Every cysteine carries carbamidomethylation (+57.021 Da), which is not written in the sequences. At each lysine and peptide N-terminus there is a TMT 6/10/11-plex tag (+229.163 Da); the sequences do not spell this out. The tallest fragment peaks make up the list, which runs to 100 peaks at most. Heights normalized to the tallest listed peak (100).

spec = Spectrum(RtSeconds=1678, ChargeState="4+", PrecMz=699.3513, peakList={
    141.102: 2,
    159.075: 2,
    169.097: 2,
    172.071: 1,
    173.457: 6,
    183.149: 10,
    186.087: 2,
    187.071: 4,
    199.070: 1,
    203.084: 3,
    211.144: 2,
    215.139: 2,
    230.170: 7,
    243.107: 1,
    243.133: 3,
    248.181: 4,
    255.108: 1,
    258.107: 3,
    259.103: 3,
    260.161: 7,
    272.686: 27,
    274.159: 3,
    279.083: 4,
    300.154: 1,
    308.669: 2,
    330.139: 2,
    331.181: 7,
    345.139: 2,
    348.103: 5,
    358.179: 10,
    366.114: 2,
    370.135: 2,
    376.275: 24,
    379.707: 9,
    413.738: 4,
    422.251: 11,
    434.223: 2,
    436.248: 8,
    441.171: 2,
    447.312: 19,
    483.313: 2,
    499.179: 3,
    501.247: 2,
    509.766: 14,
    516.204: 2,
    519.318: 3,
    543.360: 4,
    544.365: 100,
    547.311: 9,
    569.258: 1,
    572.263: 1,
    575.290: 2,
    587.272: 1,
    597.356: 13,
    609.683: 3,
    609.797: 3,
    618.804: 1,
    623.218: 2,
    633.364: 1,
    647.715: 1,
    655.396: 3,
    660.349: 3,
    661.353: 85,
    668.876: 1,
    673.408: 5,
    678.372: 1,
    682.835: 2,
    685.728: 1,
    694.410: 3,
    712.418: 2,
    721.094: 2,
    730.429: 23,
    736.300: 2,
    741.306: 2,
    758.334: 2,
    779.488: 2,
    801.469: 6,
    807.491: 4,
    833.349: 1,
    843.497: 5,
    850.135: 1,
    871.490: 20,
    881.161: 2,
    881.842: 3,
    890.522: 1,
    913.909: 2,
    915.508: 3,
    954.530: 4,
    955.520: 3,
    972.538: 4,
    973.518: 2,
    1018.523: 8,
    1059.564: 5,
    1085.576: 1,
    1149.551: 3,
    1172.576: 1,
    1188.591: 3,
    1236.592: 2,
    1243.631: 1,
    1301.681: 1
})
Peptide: M[Oxidation]GINPIM[Oxidation]MSAGELESGNAGEPAK (near certain)
Modifications: oxidation on M1 and oxidation on M7
Precursor error: +0.3 ppm
Share of listed intensity explained: 75%
Neutral mass: 2793.376 Da
Residues the ladder does not order: M1-G2, P5-I6, M8-S9, A10-E12, L13-E14
Ion assignments: 376.275 -> y1 +K, 447.312 -> y2 +A, 544.365 -> y3 +P, 272.686 -> y3²⁺, 673.408 -> y4 +E, 730.429 -> y5 +G, 801.469 -> y6 +A, 915.508 -> y7 +N, 972.538 -> y8 +G, 1059.564 -> y9 +S, 1301.681 -> y11 +LE, 434.223 -> b2 +M[Oxidation]G, 547.311 -> b3 +I, 661.353 -> b4 +N, 871.490 -> b6 +PI, 1018.523 -> b7 +M[Oxidation], 1236.592 -> b9 +MS, 655.396 -> y4-H2O, 712.418 -> y5-H2O, 1172.576 -> y21-NH3²⁺, 483.313 -> b3-CH4SO, 597.356 -> b4-CH4SO, 694.410 -> b5-CH4SO, 807.491 -> b6-CH4SO, 954.530 -> b7-CH4SO, 1243.631 -> b10-CH4SO, 519.318 -> a3, 843.497 -> a6, 141.102 -> int. PA-CO, 159.075 -> int. SA, 169.097 -> int. PA, 172.071 -> int. GN, 183.149 -> int. PI-CO, 186.087 -> int. NA, 187.071 -> int. GE, 211.144 -> int. PI, 215.139 -> int. EL-CO, 243.107 -> int. GNA, 243.133 -> int. EL, 258.107 -> int. AGE, 259.103 -> int. SGN, 279.083 -> int. M[Oxidation]M, 300.154 -> int. GEL, 330.139 -> int. SGNA, 345.139 -> int. SAGE, 348.103 -> int. M[Oxidation]MS-H2O, 358.179 -> int. PIM[Oxidation], 366.114 -> int. M[Oxidation]MS, 230.170 -> whole tag

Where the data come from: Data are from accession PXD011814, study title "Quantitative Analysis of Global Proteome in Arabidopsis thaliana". The sample was obtained from Arabidopsis thaliana. Experimental condition: material: seedling. Proteins were cut into peptides with trypsin. These are HCD spectra acquired on Q Exactive.